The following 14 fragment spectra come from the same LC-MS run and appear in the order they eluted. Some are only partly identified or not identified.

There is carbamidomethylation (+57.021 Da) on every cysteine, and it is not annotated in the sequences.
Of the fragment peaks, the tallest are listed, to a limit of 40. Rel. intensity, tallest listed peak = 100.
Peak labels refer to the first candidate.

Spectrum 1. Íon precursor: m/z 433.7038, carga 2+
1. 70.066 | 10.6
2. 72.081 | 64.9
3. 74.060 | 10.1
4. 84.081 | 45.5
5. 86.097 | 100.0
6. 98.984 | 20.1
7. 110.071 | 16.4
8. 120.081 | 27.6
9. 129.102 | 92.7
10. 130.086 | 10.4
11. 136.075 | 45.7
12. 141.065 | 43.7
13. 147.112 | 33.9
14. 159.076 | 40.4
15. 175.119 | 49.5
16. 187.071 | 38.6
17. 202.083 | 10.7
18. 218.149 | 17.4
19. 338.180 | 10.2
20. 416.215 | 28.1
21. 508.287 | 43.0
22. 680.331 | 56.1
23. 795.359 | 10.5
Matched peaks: {"y1 +R": 175.119, "y2 +Y": 338.180, "y4 +GL": 508.287, "y6 +GD": 680.331, "y7 +D": 795.359, "b2 +AD": 187.071, "a2": 159.076, "immonium L/I": 86.097, "immonium Y": 136.075}
Suggested sequence: ADGDGLYR, probability 0.99
Modified residues: none
Elemental formula: C36H55N11O14
Protein match: Sodium/alanine symporter (PP_0496, Q88QJ5)
Position in protein: 116-123

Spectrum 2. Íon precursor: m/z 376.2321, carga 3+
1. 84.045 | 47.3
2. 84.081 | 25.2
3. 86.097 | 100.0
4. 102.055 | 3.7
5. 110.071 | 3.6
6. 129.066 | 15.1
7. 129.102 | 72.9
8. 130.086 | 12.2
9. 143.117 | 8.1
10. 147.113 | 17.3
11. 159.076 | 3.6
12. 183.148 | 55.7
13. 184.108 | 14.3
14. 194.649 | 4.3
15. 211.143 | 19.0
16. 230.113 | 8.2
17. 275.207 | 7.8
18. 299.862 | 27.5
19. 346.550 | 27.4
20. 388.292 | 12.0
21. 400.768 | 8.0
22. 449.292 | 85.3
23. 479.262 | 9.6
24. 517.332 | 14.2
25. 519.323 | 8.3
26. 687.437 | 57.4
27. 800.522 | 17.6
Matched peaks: {"y1 +K": 147.113, "y2 +K": 275.207, "y3 +L": 388.292, "y3^2+": 194.649, "y4 +E": 517.332, "y6 +GL": 687.437, "y7 +L": 800.522, "y7^2+": 400.768, "y8^2+ +P": 449.292, "y8^3+": 299.862, "b2 +AG": 129.066, "b3 +T": 230.113, "y1-18": 129.102, "y1-17": 130.086, "y10-18^2+": 519.323, "b6-18": 479.262, "int. GT": 159.076, "int. PL-28": 183.148, "int. PL": 211.143, "immonium E-18": 84.045, "immonium K-17": 84.081, "immonium L/I": 86.097, "immonium E": 102.055}
Suggested sequence: AGTPLGLELKK, probability 0.99
Modified residues: none
Elemental formula: C51H91N13O15
Protein match: Adenylate kinase (adk, P0A136)
Position in protein: 41-51

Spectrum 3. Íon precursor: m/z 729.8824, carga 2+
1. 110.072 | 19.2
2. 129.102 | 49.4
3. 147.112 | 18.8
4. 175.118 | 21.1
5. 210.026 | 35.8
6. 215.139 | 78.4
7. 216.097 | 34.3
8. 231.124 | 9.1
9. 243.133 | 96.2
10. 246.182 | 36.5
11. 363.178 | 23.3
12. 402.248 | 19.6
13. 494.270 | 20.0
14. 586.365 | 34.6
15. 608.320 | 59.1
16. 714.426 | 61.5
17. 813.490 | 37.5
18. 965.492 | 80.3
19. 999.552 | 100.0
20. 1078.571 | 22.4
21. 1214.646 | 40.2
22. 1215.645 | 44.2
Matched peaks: {"y1 +K": 147.112, "y2 +V": 246.182, "y9": 965.492, "y10 +I": 1078.571, "y11 +H": 1215.645, "y11^2+": 608.320, "b4": 494.270, "y1-18": 129.102, "b3-18": 363.178, "immonium H": 110.072}
Suggested sequence: DKHIASADFLDVK, probability 0.90
Modified residues: none
Elemental formula: C65H103N17O21
Protein match: UPF0312 protein PP_4981 (PP_4981, Q88D47)
Position in protein: 89-101

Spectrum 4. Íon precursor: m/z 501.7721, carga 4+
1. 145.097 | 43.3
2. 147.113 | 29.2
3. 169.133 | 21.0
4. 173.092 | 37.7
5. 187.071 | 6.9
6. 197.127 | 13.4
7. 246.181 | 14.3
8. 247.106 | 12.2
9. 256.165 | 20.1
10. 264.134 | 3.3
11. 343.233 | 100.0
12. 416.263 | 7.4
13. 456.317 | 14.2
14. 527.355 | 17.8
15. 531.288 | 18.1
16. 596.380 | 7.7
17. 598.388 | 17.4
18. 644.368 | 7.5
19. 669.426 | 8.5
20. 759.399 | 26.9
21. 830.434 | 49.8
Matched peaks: {"y1 +K": 147.113, "y2 +V": 246.181, "y3 +P": 343.233, "y4 +I": 456.317, "y5 +A": 527.355, "y6 +A": 598.388, "y7 +A": 669.426, "a2": 264.134, "int. PV-28": 169.133, "int. AD": 187.071, "int. PV": 197.127, "int. AAI": 256.165}
Suggested sequence: QYADKTKEELEAAAIPVK, probability 0.80; else QYADKTKEELAEAAIPVK, probability 0.05
More than one peptide fits the precursor and some of the fragments.

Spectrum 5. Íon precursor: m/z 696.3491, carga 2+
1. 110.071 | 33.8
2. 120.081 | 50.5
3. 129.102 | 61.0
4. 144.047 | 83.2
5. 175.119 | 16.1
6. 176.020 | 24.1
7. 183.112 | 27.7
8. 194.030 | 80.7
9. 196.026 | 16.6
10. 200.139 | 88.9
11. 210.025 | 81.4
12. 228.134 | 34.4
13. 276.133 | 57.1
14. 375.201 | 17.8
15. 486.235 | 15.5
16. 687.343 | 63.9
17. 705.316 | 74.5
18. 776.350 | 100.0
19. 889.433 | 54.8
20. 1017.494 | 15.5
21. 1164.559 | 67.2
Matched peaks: {"y1 +R": 175.119, "y7": 705.316, "y8 +A": 776.350, "y9 +L": 889.433, "y10 +Q": 1017.494, "y11 +F": 1164.559, "b2 +QV": 228.134, "b3 +F": 375.201, "b4-17": 486.235, "a2": 200.139, "p-18^2+": 687.343, "int. FQ": 276.133, "immonium F": 120.081}
Suggested sequence: QVFQLAGEDATGR, probability 0.99
Modified residues: none
Elemental formula: C59H94N18O21

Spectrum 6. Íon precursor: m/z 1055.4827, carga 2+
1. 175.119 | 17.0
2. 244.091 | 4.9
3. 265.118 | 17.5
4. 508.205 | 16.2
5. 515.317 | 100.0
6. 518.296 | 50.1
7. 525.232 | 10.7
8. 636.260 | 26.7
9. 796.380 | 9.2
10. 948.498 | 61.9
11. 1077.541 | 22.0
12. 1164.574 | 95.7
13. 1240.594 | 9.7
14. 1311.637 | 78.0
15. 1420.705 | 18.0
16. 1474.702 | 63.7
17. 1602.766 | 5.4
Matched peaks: {"y5": 515.317, "y10": 948.498, "y11 +E": 1077.541, "y12 +S": 1164.574, "y13 +F": 1311.637, "y14 +Y": 1474.702, "y15 +Q": 1602.766, "b2 +YT": 265.118, "b4 +DQ": 508.205, "b5 +Q": 636.260, "int. DQ": 244.091}
Suggested sequence: YTDQQYFSEGSTSTPSIAK, probability 0.90
Modified residues: none
Elemental formula: C92H136N22O35
Protein match: Putative HNH nuclease YajD (yajD, Q88E82)
Position in protein: 89-107

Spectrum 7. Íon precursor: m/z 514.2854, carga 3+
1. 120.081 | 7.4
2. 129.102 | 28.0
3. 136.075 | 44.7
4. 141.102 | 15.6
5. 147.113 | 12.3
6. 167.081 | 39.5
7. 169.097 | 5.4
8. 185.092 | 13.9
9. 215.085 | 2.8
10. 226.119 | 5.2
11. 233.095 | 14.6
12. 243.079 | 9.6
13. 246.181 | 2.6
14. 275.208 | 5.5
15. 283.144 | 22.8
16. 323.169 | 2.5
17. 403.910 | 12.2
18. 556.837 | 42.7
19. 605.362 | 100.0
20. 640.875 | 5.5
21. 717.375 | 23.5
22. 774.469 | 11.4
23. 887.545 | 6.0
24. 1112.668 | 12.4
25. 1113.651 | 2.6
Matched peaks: {"y1 +K": 147.113, "y2 +K": 275.208, "y7": 774.469, "y8 +I": 887.545, "y10 +PQ": 1112.668, "y10^2+": 556.837, "y11^2+ +P": 605.362, "y11^3+": 403.910, "y12^2+ +A": 640.875, "y1-18": 129.102, "b2-18": 243.079, "a2": 233.095, "int. AP-28": 141.102, "int. AP": 169.097, "int. PQ": 226.119, "int. PPQ": 323.169}
Suggested sequence: EMAPPQISAEVLKK, probability 0.99
Modified residues: none
Elemental formula: C68H117N17O21S
Protein match: Chaperone protein DnaK (dnaK, Q88DU2)
Position in protein: 109-122

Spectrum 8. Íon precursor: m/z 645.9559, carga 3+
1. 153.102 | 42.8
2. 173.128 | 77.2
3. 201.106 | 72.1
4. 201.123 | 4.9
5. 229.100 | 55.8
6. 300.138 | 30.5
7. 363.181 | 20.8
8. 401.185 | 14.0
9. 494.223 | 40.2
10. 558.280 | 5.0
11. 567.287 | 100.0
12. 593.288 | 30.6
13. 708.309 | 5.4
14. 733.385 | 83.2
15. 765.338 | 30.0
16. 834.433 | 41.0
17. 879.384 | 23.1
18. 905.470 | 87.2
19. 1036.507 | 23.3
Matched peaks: {"y3 +GMR": 363.181, "y4 +M": 494.223, "y5 +V": 593.288, "y6 +D": 708.309, "y7 +G": 765.338, "y8 +N": 879.384, "b2 +TV": 201.123, "a2": 173.128}
Suggested sequence: TVQVHEMTMNGDVMGMR, probability 0.90
Modified residues: none
Elemental formula: C77H130N24O26S4
Protein match: Transporter (PP_2380, Q88KB0)
Position in protein: 67-83

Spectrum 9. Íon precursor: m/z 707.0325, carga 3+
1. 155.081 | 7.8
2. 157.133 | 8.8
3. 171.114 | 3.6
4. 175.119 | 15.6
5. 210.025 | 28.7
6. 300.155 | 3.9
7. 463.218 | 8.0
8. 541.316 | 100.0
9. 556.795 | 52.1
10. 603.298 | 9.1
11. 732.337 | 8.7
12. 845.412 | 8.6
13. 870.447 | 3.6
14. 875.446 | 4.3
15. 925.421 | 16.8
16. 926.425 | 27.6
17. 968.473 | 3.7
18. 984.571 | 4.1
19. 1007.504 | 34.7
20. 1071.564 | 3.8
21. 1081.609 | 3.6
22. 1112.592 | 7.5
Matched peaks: {"y1 +R": 175.119, "y4 +HYQ": 603.298, "y5 +E": 732.337, "y9": 1112.592, "y9^2+": 556.795, "b3 +ALD": 300.155, "b7": 870.447, "b8 +H": 1007.504, "a2": 157.133, "int. PG": 155.081, "int. GL": 171.114}
Suggested sequence: ALDLWRDHPGLLEHYQR, probability 0.90
Modified residues: none
Elemental formula: C96H143N29O26
Protein match: DNA helicase II (uvrD, Q88C31)
Position in protein: 199-215

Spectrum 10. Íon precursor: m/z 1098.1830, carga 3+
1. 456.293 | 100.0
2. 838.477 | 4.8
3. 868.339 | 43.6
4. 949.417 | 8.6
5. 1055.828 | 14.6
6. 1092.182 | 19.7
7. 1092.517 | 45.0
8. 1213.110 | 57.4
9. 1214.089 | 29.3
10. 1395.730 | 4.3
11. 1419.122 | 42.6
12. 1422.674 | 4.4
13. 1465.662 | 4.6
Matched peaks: {"y4": 456.293, "y8": 838.477, "y12": 1395.730, "y21^2+": 1213.110, "y26^2+": 1465.662, "b9": 868.339, "b18^2+": 949.417, "b26^2+": 1419.122, "p-18^3+": 1092.182, "p-17^3+": 1092.517}
Suggested sequence: AGPHSTSDDPSKYRPADDWSHFPLGDPIAR, probability 0.60

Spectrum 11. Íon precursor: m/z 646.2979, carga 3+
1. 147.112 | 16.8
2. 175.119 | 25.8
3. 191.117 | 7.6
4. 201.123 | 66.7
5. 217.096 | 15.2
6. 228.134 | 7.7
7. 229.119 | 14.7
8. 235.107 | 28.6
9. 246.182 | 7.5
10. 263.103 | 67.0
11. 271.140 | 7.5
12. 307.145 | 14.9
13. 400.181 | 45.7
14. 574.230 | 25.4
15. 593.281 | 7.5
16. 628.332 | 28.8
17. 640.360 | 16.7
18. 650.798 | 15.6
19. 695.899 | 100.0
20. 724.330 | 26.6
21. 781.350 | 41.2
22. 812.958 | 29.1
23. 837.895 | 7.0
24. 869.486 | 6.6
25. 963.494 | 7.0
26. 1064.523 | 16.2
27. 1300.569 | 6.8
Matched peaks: {"y1 +K": 147.112, "y2 +C": 307.145, "y9^2+": 593.281, "y10 +D": 1300.569, "y10^2+": 650.798, "y11^2+ +F": 724.330, "y12^2+ +N": 781.350, "y13^2+ +I": 837.895, "b2 +FD": 263.103, "a2": 235.107}
Suggested sequence: FDINFDESYIRTECK, probability 0.99
Modified residues: only the fixed ones
Elemental formula: C85H125N21O29S
Protein match: Protein OrfX2/OrfX3/P47 domain-containing protein (PP_2006, Q88LC9)
Position in protein: 358-372

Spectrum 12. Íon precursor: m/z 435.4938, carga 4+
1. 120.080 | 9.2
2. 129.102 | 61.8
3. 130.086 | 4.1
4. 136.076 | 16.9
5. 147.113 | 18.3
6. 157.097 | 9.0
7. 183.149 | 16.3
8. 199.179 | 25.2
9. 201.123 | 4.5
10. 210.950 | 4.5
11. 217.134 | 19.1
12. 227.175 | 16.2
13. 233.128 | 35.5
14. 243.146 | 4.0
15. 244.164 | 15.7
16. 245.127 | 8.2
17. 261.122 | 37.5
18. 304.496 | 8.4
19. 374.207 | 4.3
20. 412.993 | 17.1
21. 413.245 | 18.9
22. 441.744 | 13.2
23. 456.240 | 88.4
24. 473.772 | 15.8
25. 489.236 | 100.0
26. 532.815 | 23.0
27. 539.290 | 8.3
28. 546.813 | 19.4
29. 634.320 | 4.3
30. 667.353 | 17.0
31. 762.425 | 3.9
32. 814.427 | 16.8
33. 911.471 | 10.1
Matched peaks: {"y1 +K": 147.113, "y2 +P": 244.164, "y5 +HAS": 539.290, "y6 +Q": 667.353, "y7 +F": 814.427, "y8 +P": 911.471, "y8^2+": 456.240, "y8^3+": 304.496, "b2 +IL": 227.175, "y1-18": 129.102, "y1-17": 130.086, "y3-18^2+": 157.097, "a2": 199.179, "int. LPY": 374.207, "int. PYLD": 489.236, "immonium F": 120.080, "immonium Y": 136.076}
Suggested sequence: ILPYLDIPFQHASPK, probability 0.50; else LLPYLDIPFQHASPK, probability 0.50
These differ only by I and L, which have the same mass.

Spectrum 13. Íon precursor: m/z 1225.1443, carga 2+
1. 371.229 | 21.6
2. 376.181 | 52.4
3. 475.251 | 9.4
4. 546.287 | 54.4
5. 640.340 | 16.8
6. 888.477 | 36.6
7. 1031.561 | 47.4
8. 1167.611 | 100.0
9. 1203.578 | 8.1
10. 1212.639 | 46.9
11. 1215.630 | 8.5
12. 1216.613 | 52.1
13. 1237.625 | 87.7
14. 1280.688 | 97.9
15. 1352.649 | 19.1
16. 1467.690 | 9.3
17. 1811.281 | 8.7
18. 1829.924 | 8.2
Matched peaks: {"y3 +NDK": 376.181, "y4 +V": 475.251, "y5 +A": 546.287, "y11": 1237.625, "y12 +D": 1352.649, "y13 +D": 1467.690, "b4": 371.229, "b11": 1212.639, "p-17^2+": 1216.613}
Suggested sequence: ISLGIKQLEDDPFSNFVAVNDK, probability 0.90
Modified residues: none
Elemental formula: C110H173N27O36
Protein match: 30S ribosomal protein S1 (rpsA, Q88M03)
Position in protein: 447-468

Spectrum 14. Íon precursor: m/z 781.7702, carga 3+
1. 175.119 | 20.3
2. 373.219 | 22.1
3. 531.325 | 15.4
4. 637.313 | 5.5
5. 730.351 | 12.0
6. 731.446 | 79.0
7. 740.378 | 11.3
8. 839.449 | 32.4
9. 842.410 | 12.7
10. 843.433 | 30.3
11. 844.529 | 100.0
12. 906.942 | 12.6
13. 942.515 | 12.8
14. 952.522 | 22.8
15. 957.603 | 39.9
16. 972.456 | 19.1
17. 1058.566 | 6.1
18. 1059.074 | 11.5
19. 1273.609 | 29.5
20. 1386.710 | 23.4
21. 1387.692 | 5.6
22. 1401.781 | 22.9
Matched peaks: {"y1 +R": 175.119, "y4 +VKE": 531.325, "y6 +SL": 731.446, "y7 +I": 844.529, "y8 +I": 957.603, "y12": 1401.781, "y19^2+": 1058.566, "b7": 730.351, "b8 +L": 843.433, "b9 +V": 942.515, "b12 +SDE": 1273.609, "b12^2+": 637.313, "b13 +L": 1386.710, "y19^2+ isotope": 1059.074}
Suggested sequence: KVMDAGQLVSDELIISLVKER, probability 0.99
Modified residues: none
Elemental formula: C102H179N27O33S
Protein match: Adenylate kinase (adk, P0A136)
Position in protein: 51-71

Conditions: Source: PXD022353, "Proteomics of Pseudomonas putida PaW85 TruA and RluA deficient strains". The specimen is from Pseudomonas putida KT2440. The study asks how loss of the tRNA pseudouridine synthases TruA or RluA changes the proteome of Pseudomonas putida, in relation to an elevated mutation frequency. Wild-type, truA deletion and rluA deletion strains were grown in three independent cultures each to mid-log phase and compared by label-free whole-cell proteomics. The sample: strain: PaW85 (KT2440 isogenic); material: whole cells; genotype: truA deletion; medium: M9 glucose + casamino acids; time: mid-log phase. The proteins were cleaved with trypsin. Acquired on LTQ Orbitrap XL.